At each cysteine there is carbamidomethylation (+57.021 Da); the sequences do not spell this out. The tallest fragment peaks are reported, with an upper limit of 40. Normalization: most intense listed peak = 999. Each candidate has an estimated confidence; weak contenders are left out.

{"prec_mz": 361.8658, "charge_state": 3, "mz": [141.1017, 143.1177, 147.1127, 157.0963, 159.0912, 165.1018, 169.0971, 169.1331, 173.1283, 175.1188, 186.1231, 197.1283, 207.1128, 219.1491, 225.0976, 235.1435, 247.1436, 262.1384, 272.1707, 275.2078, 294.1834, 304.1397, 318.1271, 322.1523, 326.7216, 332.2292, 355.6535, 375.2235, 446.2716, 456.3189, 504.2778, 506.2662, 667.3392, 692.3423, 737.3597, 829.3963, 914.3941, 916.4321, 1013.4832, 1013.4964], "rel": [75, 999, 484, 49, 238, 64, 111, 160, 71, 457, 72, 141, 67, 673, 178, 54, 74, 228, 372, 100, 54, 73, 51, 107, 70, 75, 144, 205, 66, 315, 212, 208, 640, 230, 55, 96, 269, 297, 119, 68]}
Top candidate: GIFVYGDGKK
Match probability: 0.99
Mods: none | Chemical formula: C51H78N12O14 | Calculated mass: 1082.5760 Da | Species: Caenorhabditis elegans | Residues whose order the peaks leave open: G1-V4, G6-D7
Annotated peaks: a(2) (143.1177), y(1) (147.1127), y(2) (275.2078), y(3) (332.2292), y(5) (504.2778), y(6) (667.3392)

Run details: Species sampled: Caenorhabditis elegans. Sample conditions: material: whole worm lysate, RNA bait pulldown; time: gravid adult; medium: NGM plates with E. coli HB101. Protease used: trypsin. Spectra were acquired on Q Exactive. The peak lists were processed by MaxQuant, which moves fragments of known charge to their 1+ m/z.